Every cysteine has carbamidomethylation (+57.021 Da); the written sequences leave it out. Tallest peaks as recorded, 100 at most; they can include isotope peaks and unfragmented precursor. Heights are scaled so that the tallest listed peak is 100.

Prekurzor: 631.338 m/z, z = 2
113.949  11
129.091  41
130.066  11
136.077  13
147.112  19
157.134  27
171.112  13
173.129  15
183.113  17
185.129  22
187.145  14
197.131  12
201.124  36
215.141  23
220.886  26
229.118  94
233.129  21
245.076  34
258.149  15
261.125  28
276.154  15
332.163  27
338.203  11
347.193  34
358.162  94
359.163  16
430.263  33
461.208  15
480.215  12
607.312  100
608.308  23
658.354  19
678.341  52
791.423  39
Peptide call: IDEILAPYAEK
Probability: 99%
Not ruled out: none found
Chemical formula: C58H92N12O19
Calculated monoisotopic mass: 1260.6602 Da
Bonds covered: 8 of 10
Precursor neutral mass: 1260.661 Da
Ion assignments: 147.112: y1, 276.154: y2, 347.193: y3, 607.312: y5, 678.341: y6, 791.423: y7, 229.118: b2, 358.162: b3, 258.149: y2-H2O, 201.124: a2, 157.134: internal-LA-CO, 185.129: internal-LA, 245.076: internal-DE, 136.077: imm Y, 359.163: b3 iso1

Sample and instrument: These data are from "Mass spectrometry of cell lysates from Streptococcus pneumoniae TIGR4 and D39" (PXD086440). Species listed for the study: Streptococcus pneumoniae TIGR4 and Streptococcus pneumoniae D39. Experimental condition: strain: TIGR4; genotype: wild type; material: cell lysate; extract: size-exclusion fractions 4-5, >10 kDa, SDS-PAGE band. Proteolytic enzyme: trypsin. Data were collected on Q Exactive HF.